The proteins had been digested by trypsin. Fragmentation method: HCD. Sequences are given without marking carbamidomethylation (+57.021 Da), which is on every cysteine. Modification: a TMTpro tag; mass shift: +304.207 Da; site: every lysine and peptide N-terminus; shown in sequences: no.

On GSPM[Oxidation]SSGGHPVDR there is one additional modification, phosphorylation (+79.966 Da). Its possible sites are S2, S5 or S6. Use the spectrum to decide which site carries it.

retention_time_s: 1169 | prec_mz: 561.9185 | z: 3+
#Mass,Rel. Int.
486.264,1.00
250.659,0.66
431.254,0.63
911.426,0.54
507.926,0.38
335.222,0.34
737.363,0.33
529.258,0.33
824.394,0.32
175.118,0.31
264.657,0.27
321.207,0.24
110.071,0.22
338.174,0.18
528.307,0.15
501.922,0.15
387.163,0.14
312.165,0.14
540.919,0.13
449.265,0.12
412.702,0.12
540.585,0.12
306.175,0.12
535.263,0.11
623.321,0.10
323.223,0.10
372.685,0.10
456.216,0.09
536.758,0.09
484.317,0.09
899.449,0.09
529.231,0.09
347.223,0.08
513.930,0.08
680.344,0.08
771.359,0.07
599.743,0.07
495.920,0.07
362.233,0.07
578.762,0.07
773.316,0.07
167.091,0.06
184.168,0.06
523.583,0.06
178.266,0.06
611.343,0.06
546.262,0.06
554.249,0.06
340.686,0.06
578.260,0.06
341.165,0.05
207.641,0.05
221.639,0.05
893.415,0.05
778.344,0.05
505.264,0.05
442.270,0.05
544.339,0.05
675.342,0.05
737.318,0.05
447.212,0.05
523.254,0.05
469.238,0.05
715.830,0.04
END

Modified at S2: GS[Phospho]PM[Oxidation]SSGGHPVDR. Evidence: y9^2+ at 456.216, b2 at 529.231 and y9 at 911.426. Fits S2. Does not fit S5. S2, not S6, is consistent with y8^2+ at 412.702, y8 at 824.394 and y9 at 911.426.

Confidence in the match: 99%
Ions assigned: 486.264 -> y4; 431.254 -> b2-H3PO4; 911.426 -> y9; 737.363 -> y7; 529.258 -> precursor-H3PO4^3+; 824.394 -> y8; 175.118 -> y1; 110.071 -> Imm-H; 528.307 -> b3-H3PO4; 312.165 -> y5^2+; 540.919 -> precursor-CH4SO^3+ isotope; 412.702 -> y8^2+; 540.585 -> precursor-CH4SO^3+; 623.321 -> y5; 456.216 -> y9^2+; 529.231 -> b2; 680.344 -> y6; 599.743 -> b9^2+; 362.233 -> b1; 578.762 -> y11^2+ isotope; 773.316 -> b4; 546.262 -> y11-CH4SO^2+; 578.260 -> y11^2+; 893.415 -> y9-H2O; 675.342 -> b4-H3PO4; 447.212 -> y9-H2O^2+; 469.238 -> y4-NH3